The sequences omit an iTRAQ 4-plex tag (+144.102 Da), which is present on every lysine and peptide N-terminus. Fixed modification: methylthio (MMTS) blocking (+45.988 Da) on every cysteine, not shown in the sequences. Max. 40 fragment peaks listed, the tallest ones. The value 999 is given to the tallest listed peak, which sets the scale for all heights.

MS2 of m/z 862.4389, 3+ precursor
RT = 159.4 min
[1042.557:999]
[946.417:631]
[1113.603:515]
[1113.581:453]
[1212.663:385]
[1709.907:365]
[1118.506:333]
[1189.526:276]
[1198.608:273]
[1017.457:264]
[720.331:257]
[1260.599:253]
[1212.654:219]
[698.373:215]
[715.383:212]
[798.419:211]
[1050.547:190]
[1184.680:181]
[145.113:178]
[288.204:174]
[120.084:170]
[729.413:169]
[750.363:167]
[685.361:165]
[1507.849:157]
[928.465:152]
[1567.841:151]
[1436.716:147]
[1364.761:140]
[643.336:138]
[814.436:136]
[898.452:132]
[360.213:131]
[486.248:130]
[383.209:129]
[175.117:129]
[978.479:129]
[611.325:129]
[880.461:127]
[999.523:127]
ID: ALRDDVLDAVLAATAPEGVMEER
Conf.: good
Modified residues: only the fixed ones
Chemical formula: C107[13C]3H185N30[15N]O38S
Monoisotopic mass: 2584.3289 Da
Mass error: -13.1 ppm
Backbone bonds with an ion: 12 of 22
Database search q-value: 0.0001
Source protein: Protein translocase subunit SecA (secA, B5ELD9)
Residues: 673-695
Measured neutral mass: 2584.295 Da
Order taken from the database: A1-D5, L7-D8, P16-E17, G18-E22
Assignments:
[1042.557:999] (b8)
[946.417:631] (y8)
[1113.603:515] (b9)
[1113.581:453] (?)
[1212.663:385] (b10)
[1709.907:365] (?)
[1118.506:333] (y10)
[1189.526:276] (y11)
[1198.608:273] (?)
[1017.457:264] (y9)
[720.331:257] (y6)
[1260.599:253] (y12)
[1212.654:219] (?)
[698.373:215] (?)
[715.383:212] (b5)
[798.419:211] (?)
[1050.547:190] (?)
[1184.680:181] (?)
[145.113:178] (?)
[288.204:174] (?)
[120.084:170] (?)
[729.413:169] (?)
[750.363:167] (?)
[685.361:165] (?)
[1507.849:157] (?)
[928.465:152] (?)
[1567.841:151] (?)
[1436.716:147] (?)
[1364.761:140] (?)
[643.336:138] (?)
[814.436:136] (b6)
[898.452:132] (?)
[360.213:131] (?)
[486.248:130] (?)
[383.209:129] (?)
[175.117:129] (y1)
[978.479:129] (?)
[611.325:129] (?)
[880.461:127] (?)
[999.523:127] (?)

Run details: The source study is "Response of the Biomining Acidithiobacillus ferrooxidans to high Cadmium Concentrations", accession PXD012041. The sample is from Acidithiobacillus ferrooxidans ATCC 53993. Protein cleavage by trypsin. Instrument = TripleTOF 5600.